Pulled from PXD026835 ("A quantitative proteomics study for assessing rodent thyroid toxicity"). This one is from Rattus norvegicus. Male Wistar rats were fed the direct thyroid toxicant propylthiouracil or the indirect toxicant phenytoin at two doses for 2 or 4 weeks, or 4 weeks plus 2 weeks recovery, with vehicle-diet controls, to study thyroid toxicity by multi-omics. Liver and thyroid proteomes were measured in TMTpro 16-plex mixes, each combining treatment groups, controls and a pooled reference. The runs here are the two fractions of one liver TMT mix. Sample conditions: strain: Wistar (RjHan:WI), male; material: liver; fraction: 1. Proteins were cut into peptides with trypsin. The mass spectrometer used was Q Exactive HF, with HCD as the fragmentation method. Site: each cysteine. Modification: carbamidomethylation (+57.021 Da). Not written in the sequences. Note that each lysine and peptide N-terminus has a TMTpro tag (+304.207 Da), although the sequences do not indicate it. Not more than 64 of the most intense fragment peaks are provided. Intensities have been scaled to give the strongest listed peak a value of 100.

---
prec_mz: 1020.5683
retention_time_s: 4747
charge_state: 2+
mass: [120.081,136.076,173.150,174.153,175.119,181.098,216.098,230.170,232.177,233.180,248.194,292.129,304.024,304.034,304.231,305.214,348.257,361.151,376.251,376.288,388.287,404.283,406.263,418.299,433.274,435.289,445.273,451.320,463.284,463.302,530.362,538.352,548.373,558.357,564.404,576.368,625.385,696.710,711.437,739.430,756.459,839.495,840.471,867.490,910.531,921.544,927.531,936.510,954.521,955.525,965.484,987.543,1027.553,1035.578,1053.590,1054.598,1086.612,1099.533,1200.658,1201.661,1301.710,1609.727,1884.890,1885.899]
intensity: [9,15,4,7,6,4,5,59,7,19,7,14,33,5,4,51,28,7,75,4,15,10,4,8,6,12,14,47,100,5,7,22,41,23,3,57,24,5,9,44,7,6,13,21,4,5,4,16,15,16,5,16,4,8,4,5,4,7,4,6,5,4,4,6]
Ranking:
#1 ASIYQSVFTNSSK [very high]
Modified residues: only the fixed ones | Molecular formula: C79[13C]14H148N18[15N]4O28 | Calculated mass: 2039.1185 Da | Precursor mass error: +1.8 ppm | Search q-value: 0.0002
Fragment ions:
120.081 → imm F
136.076 → imm Y
216.098 → internal-QS
292.129 → internal-YQ
305.214 → whole tag
348.257 → a1+
376.251 → b1+
435.289 → a2+
445.273 → b2-H2O+
451.320 → y1+
463.284 → b2+
538.352 → y2+
548.373 → a3+
558.357 → b3-H2O+
576.368 → b3+
625.385 → y3+
711.437 → a4+
739.430 → b4+
839.495 → a5+
840.471 → y5+
867.490 → b5+
936.510 → b6-H2O+
954.521 → b6+
955.525 → b6+ M+1
987.543 → y6+
1035.578 → b7-H2O+
1053.590 → b7+
1054.598 → b7+ M+1
1086.612 → y7+
1200.658 → b8+
1301.710 → b9+